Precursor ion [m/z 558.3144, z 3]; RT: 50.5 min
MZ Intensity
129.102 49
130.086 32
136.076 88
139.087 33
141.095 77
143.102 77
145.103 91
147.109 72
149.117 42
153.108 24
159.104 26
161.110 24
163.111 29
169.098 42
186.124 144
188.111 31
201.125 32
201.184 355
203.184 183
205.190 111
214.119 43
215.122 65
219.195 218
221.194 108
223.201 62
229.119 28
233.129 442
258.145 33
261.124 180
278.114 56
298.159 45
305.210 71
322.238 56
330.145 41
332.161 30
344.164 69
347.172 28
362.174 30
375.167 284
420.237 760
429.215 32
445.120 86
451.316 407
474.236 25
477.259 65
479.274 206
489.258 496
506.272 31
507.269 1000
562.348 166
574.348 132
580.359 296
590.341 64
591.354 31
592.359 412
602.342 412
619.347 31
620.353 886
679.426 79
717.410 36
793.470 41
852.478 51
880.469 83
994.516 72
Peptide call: (+304.21)-DSLPYNVEK(+304.21)
Probability correct: 0.99
PTMs: an iTRAQ 8-plex tag on the N-terminus and an iTRAQ 8-plex tag on K9 | Share of listed intensity explained: 73% | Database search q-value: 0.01 | From protein: MIA SH3 domain ER export factor 3 (Mia3, A0ABK0LMS4) | Measured neutral mass: 1671.921 Da | Residues whose order the peaks leave open: none
Fragment assignments:
136.076: imm. Y
186.124: internal NV-CO
201.125: internal SL
214.119: internal NV
229.119: internal VE
233.129: internal PY-CO
261.124: internal PY
278.114: internal YN
305.210: cleaved tag
375.167: internal PYN
420.237: b1+
451.316: y1+
474.236: internal PYNV
479.274: a2+
489.258: b2-H2O+
507.269: b2+
562.348: y2-H2O+
580.359: y2+
592.359: a3+
602.342: b3-H2O+
620.353: b3+
679.426: y3+
717.410: b4+
793.470: y4+
852.478: a5+
880.469: b5+
994.516: b6+

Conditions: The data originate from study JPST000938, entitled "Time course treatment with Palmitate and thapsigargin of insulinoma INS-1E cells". The origin of the sample is Rattus rattus. Conditions of this sample: material: INS-1E insulinoma cells; strain: INS-1E. Enzyme: trypsin. Acquisition details: instrument LTQ Orbitrap Velos, fragmentation HCD.